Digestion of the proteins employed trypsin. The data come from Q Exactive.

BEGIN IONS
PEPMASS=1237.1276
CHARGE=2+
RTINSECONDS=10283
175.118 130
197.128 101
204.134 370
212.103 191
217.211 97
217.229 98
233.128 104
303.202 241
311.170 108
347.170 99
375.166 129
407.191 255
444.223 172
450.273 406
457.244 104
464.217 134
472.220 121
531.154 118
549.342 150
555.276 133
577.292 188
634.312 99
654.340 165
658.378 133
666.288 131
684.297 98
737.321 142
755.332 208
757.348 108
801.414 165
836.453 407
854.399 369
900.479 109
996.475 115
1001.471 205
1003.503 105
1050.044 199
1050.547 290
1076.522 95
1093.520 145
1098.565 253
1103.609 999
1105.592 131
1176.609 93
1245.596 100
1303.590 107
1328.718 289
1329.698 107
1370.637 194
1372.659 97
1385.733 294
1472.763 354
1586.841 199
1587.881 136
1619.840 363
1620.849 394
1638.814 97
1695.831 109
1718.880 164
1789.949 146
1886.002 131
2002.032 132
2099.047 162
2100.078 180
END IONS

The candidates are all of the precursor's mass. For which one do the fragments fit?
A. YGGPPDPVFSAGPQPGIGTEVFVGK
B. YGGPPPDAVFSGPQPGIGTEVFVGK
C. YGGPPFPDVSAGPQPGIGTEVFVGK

YGGPPPDAVFSGPQPGIGTEVFVGK, candidate B.

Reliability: high, 99%
Peak labels:
* 1103.609 = y11
* 836.453 = y8
* 450.273 = y4
* 1620.849 = y16 M+1
* 204.134 = y2
* 854.399 = b9
* 1619.840 = y16
* 1472.763 = y15
* 1385.733 = y14
* 1050.547 = y21^2 M+1
* 1328.718 = y13
* 407.191 = internal-PPPD
* 1098.565 = y22^2
* 303.202 = y3
* 755.332 = b8
* 1001.471 = b10
* 1050.044 = y21^2
* 1370.637 = b14
* 212.103 = internal-GGP
* 444.223 = a5
* 801.414 = y16-H2O^2
* 1718.880 = y17
* 2099.047 = y21
* 549.342 = y5
* 1789.949 = y18
* 737.321 = b8-H2O
* 555.276 = internal-PGIGTE
* 2002.032 = y20
* 666.288 = b7-H2O
* 375.166 = b4
* 472.220 = b5
* 347.170 = a4
* 684.297 = b7